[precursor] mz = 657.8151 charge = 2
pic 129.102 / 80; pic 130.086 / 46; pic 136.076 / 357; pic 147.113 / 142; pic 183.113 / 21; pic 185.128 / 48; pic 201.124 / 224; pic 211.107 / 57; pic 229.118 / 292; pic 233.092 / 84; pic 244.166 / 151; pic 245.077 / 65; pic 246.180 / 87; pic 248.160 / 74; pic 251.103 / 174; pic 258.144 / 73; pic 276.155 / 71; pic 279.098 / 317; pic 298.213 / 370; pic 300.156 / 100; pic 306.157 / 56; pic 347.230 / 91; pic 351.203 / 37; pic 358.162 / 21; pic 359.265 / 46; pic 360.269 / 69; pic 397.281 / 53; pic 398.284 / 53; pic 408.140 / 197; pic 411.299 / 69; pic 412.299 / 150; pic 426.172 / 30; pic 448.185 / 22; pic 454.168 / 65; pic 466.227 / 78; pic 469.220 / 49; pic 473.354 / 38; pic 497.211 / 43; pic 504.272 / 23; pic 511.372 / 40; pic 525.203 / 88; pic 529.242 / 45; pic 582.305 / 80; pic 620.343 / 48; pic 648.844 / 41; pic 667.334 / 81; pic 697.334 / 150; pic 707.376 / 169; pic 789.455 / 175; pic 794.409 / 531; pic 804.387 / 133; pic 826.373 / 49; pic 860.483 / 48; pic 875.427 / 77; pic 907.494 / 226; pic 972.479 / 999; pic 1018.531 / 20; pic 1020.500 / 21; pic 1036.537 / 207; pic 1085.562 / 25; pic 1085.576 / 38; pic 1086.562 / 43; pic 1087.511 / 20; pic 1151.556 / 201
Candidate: YDELSSC(+57.02)IVTK
Match probability: 0.99
Mods: carbamidomethylation on C7
Formula: C56H91N13O21S
Calculated mass: 1313.6173 Da
Mass error: -1.3 ppm
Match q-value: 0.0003
Source protein: 27 kDa hemolymph protein-like (LOC113502735, A0A7E5WJ87)
Measured neutral mass: 1313.616 Da
Residues the ladder does not order: C7-I8
Annotation:
pic 129.102 / 80 y1-H2O; pic 130.086 / 46 y1-NH3; pic 136.076 / 357 imm Y; pic 147.113 / 142 y1; pic 183.113 / 21 ?; pic 185.128 / 48 ?; pic 201.124 / 224 ?; pic 211.107 / 57 ?; pic 229.118 / 292 ?; pic 233.092 / 84 ?; pic 244.166 / 151 ?; pic 245.077 / 65 ?; pic 246.180 / 87 ?; pic 248.160 / 74 y2; pic 251.103 / 174 a2; pic 258.144 / 73 ?; pic 276.155 / 71 ?; pic 279.098 / 317 b2; pic 298.213 / 370 ?; pic 300.156 / 100 ?; pic 306.157 / 56 ?; pic 347.230 / 91 y3; pic 351.203 / 37 ?; pic 358.162 / 21 int(DEL); pic 359.265 / 46 ?; pic 360.269 / 69 ?; pic 397.281 / 53 ?; pic 398.284 / 53 ?; pic 408.140 / 197 b3; pic 411.299 / 69 ?; pic 412.299 / 150 ?; pic 426.172 / 30 ?; pic 448.185 / 22 int(LSSC(+57.02)); pic 454.168 / 65 ?; pic 466.227 / 78 ?; pic 469.220 / 49 ?; pic 473.354 / 38 ?; pic 497.211 / 43 ?; pic 504.272 / 23 ?; pic 511.372 / 40 ?; pic 525.203 / 88 ?; pic 529.242 / 45 ?; pic 582.305 / 80 ?; pic 620.343 / 48 y5; pic 648.844 / 41 ?; pic 667.334 / 81 ?; pic 697.334 / 150 ?; pic 707.376 / 169 y6; pic 789.455 / 175 ?; pic 794.409 / 531 y7; pic 804.387 / 133 ?; pic 826.373 / 49 ?; pic 860.483 / 48 ?; pic 875.427 / 77 ?; pic 907.494 / 226 y8; pic 972.479 / 999 ?; pic 1018.531 / 20 y9-H2O; pic 1020.500 / 21 ?; pic 1036.537 / 207 y9; pic 1085.562 / 25 ?; pic 1085.576 / 38 ?; pic 1086.562 / 43 ?; pic 1087.511 / 20 ?; pic 1151.556 / 201 y10

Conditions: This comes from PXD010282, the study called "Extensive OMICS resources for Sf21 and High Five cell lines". Organisms in this study: Spodoptera frugiperda and Trichoplusia ni. Sample conditions: strain: High Five; material: cells; extract: tryptic peptides, high pH reversed-phase prefractionated; method: MaxQuant Andromeda peak list, HCD FTMS. Cleavage enzyme: trypsin. Where isotope peaks gave a fragment's charge, it was converted to its singly charged m/z.